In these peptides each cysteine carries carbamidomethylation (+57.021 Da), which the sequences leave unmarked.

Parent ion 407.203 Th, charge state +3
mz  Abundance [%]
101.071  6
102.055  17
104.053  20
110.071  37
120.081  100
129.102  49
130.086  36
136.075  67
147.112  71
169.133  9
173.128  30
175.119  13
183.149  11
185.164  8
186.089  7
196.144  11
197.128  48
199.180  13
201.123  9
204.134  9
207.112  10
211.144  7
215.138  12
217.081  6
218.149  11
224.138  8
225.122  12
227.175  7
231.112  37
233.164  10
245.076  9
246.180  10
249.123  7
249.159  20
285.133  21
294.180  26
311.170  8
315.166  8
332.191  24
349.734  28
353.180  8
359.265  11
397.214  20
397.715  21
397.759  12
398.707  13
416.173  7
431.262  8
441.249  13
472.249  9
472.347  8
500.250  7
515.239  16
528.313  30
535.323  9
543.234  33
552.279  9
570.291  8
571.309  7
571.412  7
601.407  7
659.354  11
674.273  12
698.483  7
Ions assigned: y1 147.112 | y2 218.149 | y3 332.191 | y4 431.262 | y5 528.313 | y6 659.354 | y7++ 398.707 | y1-H2O 129.102 | y1-NH3 130.086 | y2-NH3 201.123 | y3-NH3 315.166 | b4-H2O 543.234 | b5-H2O 674.273 | a1 102.055 | a2 249.123 | int(PV-CO) 169.133 | int(PV) 197.128 | int(FH) 285.133 | int(PVN) 311.170 | int(FHM) 416.173 | immonium M 104.053 | immonium H 110.071 | immonium F 120.081
Likeliest peptide: EFFHMPVNAK (prob. 99%)
Calculated mass: 1218.5856 Da
Share of listed intensity explained: 52%
Bond coverage: 7 of 9
Precursor neutral mass: 1218.587 Da
Residues the ladder does not order: E1-F3

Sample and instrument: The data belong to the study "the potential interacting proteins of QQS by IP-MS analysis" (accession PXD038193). Source species: Arabidopsis thaliana. Anthers at flower stages 12-15 were collected; proteins were immunoprecipitated via the FLAG or GFP tag and analysed by LC-MS/MS on an LTQ instrument. Sample conditions: material: anthers; time: flower stage 12-15; genotype: wild type; extract: anti-FLAG immunoprecipitation. Protein cleavage by trypsin. Recorded with HCD fragmentation (instrument: LTQ).